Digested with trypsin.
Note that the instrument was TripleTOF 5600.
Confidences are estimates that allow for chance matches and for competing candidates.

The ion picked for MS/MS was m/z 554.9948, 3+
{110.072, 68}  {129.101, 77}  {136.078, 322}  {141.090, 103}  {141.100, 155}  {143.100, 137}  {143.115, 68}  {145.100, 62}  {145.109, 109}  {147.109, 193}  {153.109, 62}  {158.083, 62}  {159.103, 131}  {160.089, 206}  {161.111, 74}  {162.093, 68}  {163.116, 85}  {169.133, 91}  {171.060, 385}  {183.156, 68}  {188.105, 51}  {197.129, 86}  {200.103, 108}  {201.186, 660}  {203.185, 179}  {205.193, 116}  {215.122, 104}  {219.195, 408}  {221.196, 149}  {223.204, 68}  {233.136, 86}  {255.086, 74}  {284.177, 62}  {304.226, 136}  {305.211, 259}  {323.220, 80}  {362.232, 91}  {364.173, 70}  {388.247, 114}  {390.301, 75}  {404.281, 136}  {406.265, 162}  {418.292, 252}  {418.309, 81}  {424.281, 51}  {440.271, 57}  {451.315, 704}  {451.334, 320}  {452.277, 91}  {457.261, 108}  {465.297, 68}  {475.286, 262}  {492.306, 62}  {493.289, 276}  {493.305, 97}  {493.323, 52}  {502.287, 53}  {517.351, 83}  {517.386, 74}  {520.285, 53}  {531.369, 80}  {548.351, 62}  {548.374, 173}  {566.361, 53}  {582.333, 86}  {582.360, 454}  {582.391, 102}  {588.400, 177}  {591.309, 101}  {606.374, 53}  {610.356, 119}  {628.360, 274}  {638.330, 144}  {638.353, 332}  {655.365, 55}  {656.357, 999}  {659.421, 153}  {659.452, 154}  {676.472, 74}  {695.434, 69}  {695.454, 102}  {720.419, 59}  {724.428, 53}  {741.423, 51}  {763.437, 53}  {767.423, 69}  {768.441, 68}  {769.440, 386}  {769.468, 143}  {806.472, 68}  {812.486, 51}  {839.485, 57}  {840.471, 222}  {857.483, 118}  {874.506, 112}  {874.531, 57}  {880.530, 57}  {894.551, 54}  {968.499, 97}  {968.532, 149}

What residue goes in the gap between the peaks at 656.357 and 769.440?
A residue mass of 113.084, that of leucine or isoleucine (L/I), matches the observed gap of 113.083.

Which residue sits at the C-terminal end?
Residue: lysine (K).

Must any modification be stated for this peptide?
Yes, the peptide bears an iTRAQ 8-plex tag on the N-terminus and an iTRAQ 8-plex tag on K9.

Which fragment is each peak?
{"451.315": "y1 +K[+304.2054]", "582.360": "y2 +M", "695.434": "y3 +L", "894.551": "y5 +AQ", "406.265": "b1 +[+304.2054]-T", "493.289": "b2 +S", "656.357": "b3 +Y", "769.440": "b4 +I", "840.471": "b5 +A", "968.532": "b6 +Q", "806.472": "y4-NH3", "475.286": "b2-H2O", "638.353": "b3-H2O", "465.297": "a2", "628.360": "a3", "812.486": "a5", "136.078": "imm. Y", "305.211": "whole tag"}

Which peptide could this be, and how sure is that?
[+304.2054]-TSYIAQLMK[+304.2054]
Certainty: 0.99